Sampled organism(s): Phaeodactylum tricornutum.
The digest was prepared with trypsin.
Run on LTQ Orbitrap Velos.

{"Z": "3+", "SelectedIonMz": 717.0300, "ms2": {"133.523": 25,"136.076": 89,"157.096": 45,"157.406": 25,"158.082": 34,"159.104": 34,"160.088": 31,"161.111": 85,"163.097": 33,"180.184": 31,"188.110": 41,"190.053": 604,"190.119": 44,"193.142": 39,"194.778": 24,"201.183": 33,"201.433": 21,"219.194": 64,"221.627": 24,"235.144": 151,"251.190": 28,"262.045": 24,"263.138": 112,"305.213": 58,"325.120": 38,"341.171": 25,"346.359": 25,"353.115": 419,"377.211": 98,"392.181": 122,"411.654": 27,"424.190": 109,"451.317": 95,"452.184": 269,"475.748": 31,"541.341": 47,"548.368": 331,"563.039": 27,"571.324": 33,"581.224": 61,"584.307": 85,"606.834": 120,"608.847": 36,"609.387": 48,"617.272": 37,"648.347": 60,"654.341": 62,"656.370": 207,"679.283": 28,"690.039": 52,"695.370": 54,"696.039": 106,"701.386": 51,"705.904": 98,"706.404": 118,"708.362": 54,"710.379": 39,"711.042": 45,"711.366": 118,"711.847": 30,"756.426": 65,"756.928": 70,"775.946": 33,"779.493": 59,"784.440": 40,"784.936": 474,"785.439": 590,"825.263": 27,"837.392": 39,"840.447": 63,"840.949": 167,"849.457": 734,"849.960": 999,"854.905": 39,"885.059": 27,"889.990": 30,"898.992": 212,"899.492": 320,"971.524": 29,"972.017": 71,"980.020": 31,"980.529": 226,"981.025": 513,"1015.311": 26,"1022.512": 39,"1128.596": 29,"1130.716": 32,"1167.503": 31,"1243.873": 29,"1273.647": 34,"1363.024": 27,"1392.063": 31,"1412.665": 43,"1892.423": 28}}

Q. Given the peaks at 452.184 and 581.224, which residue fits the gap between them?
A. Gap: 129.040 | Match: glutamate (E) | Residue mass: 129.043

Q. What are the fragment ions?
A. {"y1 +K[iTRAQ8plex]": 451.32, "y2 +P": 548.37, "y9²⁺": 606.83, "y10²⁺ +V": 656.37, "y11²⁺ +V": 705.90, "y12²⁺ +T": 756.43, "y13²⁺ +G": 784.94, "y14²⁺ +E": 849.46, "y15²⁺ +V": 898.99, "y16²⁺ +Y": 980.53, "b1 +[Acetyl]-M[Oxidation]": 190.05, "b2 +Y": 353.12, "b3 +V": 452.18, "b4 +E": 581.22, "y14-H2O²⁺": 840.45, "y14-NH3²⁺": 840.95, "y15-H2O²⁺": 889.99, "y16-H2O²⁺": 971.52, "y16-NH3²⁺": 972.02, "a2": 325.12, "a3": 424.19, "int(YV-CO)": 235.14, "int(YV)": 263.14, "int(YVE)": 392.18, "Imm-Y": 136.08, "cleaved tag": 305.21, "y11²⁺ M+1": 706.40, "y12²⁺ M+1": 756.93, "y13²⁺ M+1": 785.44, "y14²⁺ M+1": 849.96, "y15²⁺ M+1": 899.49, "y16²⁺ M+1": 981.03}

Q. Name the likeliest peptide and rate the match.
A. [Acetyl]-M[Oxidation]YVEGTVVADGNHAVPK[iTRAQ8plex] [99%]

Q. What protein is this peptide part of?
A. Uncharacterized protein (PTTT1_LOCUS6283, A0A8J9X0Y9), residues 1 to 17.

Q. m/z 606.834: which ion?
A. Identity of m/z 606.834: y9²⁺ - the last 9 residues (ADGNHAVPK), charge 2+.